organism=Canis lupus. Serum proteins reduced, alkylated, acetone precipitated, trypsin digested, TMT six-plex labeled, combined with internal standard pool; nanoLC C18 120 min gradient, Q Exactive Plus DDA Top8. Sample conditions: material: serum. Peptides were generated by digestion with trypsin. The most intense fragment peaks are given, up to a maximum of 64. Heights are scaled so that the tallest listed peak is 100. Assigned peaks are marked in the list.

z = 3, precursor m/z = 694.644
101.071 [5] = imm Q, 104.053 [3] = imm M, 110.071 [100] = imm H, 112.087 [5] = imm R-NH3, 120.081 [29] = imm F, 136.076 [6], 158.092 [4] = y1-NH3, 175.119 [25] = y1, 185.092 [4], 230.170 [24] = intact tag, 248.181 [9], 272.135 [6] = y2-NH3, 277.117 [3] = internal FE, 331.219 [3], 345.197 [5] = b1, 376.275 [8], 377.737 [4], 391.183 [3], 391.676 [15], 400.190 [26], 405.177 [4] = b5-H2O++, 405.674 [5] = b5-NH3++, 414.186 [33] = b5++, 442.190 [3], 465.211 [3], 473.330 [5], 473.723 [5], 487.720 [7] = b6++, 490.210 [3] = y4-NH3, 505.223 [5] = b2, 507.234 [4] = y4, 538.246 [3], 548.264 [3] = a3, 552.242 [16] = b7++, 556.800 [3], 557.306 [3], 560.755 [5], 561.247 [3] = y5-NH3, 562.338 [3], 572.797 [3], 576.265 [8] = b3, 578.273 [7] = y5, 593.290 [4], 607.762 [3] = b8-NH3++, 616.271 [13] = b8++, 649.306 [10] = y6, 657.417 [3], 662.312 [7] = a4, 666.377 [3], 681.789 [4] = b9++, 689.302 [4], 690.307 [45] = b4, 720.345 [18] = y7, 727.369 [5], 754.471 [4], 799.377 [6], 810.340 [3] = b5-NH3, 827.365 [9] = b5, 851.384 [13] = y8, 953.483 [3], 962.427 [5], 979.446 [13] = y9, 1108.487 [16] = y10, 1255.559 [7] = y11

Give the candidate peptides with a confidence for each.
(tmt)-DC(cam)ANHFEQMAAASMNR, probability 0.99

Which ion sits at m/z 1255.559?
At m/z 1255.559: y11, corresponding to the last 11 residues (FEQMAAASMNR), charge 1+.

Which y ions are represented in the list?
y1, y4, y5, y6, y7, y8, y9, y10 and y11.